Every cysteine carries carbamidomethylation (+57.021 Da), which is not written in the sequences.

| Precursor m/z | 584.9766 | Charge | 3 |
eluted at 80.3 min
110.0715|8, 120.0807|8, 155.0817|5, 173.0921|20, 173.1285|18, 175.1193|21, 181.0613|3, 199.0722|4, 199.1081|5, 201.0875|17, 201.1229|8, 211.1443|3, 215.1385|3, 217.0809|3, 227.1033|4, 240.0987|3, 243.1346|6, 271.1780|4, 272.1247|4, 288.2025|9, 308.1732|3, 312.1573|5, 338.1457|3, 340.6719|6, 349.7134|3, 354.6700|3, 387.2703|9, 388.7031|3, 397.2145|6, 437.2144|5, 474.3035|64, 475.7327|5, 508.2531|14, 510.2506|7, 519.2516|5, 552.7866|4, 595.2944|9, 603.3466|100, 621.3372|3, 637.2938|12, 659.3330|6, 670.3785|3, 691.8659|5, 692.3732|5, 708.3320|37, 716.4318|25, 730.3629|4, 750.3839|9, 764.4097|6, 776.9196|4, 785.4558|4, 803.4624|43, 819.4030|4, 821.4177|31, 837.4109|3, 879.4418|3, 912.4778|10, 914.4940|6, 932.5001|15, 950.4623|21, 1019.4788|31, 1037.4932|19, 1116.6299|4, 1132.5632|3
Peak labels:
m/z 175.1193: y1
m/z 288.2025: y2
m/z 387.2703: y3
m/z 474.3035: y4
m/z 603.3466: y5
m/z 716.4318: y6
m/z 803.4624: y7
m/z 932.5001: y8
m/z 1116.6299: y10
m/z 691.8659: y12^2
m/z 776.9196: y14^2
m/z 201.0875: b2
m/z 272.1247: b3
m/z 508.2531: b5
m/z 637.2938: b6
m/z 708.3320: b7
m/z 354.6700: b7^2
m/z 821.4177: b8
m/z 950.4623: b9
m/z 475.7327: b9^2
m/z 1037.4932: b10
m/z 519.2516: b10^2
m/z 271.1780: y2-NH3
m/z 349.7134: y6-H2O^2
m/z 785.4558: y7-H2O
m/z 914.4940: y8-H2O
m/z 1019.4788: b10-H2O
m/z 1132.5632: b11-H2O
m/z 173.0921: a2
m/z 173.1285: internal SL-CO
m/z 199.0722: internal ES-H2O
m/z 201.1229: internal SL
m/z 215.1385: internal LE-CO
m/z 217.0809: internal ES
m/z 243.1346: internal LE
m/z 308.1732: internal AVH
m/z 338.1457: internal HEA
m/z 437.2144: internal EAVH
m/z 110.0715: Imm-H
m/z 692.3732: y12^2+i
Candidate: AEAVHEALESLESVLR
Confidence in the match: 99%
PTMs: none
Calculated monoisotopic mass: 1751.9054 Da
Mass error: +1.5 ppm
Share of listed intensity explained: 83%
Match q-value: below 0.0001
Residues the ladder does not order: A1-E2

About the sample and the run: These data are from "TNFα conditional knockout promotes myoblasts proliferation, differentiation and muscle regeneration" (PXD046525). Sample from Mus musculus. Sample conditions: material: primary myoblasts; genotype: floxed control (Tnf flox); time: 2 days differentiation; extract: cytoplasmic protein fraction. The digesting enzyme was trypsin. Run on Orbitrap Exploris 480, fragmented with HCD.